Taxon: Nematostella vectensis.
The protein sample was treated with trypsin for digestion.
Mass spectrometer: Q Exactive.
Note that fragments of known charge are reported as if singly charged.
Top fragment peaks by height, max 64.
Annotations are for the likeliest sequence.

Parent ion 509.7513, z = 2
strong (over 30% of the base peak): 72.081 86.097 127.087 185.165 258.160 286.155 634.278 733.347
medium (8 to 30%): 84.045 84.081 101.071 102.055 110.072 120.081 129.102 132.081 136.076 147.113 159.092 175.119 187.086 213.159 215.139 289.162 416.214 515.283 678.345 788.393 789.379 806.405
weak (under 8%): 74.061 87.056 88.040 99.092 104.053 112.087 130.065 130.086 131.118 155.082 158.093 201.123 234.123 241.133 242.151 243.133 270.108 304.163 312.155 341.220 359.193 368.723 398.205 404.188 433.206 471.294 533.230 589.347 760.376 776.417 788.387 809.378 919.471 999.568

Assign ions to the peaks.
72.081 imm. V, 733.347 y7, 286.155 b2, 634.278 y6, 258.160 a2, 289.162 y3, 84.045 imm. E-H2O, 175.119 y1, 159.092 imm. W, 102.055 imm. E, 533.230 y5, 404.188 y4, 74.061 imm. T, 158.093 y1-NH3, 112.087 imm. R-NH3, 88.040 imm. D

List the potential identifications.
VWVTEDGGR [99%]